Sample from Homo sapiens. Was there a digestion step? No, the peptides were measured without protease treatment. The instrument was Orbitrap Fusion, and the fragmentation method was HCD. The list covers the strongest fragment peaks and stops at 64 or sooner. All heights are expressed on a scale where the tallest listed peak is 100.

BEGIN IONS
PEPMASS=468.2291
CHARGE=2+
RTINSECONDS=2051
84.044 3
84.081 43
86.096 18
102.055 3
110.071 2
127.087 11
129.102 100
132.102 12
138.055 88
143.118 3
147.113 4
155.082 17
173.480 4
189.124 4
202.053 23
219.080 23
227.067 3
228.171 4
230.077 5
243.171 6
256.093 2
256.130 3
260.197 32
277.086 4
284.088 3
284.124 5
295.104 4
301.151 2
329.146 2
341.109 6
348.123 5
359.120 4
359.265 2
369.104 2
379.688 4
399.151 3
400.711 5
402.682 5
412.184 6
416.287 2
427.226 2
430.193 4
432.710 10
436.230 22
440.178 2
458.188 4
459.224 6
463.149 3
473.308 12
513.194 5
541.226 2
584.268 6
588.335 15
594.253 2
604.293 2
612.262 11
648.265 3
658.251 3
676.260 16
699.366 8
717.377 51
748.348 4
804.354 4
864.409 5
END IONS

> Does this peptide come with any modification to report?
Yes. Modification(s): oxidation on M2.

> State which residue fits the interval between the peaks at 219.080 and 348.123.
The distance between the peaks is 129.043, which fits the residue mass of glutamate (E), 129.043.

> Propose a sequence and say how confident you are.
{"AM(+15.99)EDGGVKL": "99%"}

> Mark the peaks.
y7 (717.377) | imm K-NH3 (84.081) | y2 (260.197) | b2 (219.080) | prec-CH4SO²⁺ (436.230) | imm L/I (86.096) | b2-CH4SO (155.082) | b7 (676.260) | y6 (588.335) | y5 (473.308) | y1 (132.102) | b7-CH4SO (612.262) | y8²⁺ (432.710) | y7-H2O (699.366) | y2-NH3 (243.171) | prec-H2O²⁺ (459.224) | int(DGG) (230.077) | b3-CH4SO (284.124) | y8-CH4SO²⁺ (400.711) | b6-CH4SO (513.194) | b8²⁺ (402.682) | y8 (864.409) | b3 (348.123) | b8 (804.354) | int(EDGG) (359.120) | a7 (648.265) | imm E (102.055) | imm E-H2O (84.044) | b7-H2O (658.251) | b4 (463.149) | b4-CH4SO (399.151) | y4 (416.287) | y3 (359.265) | int(DGGV) (329.146)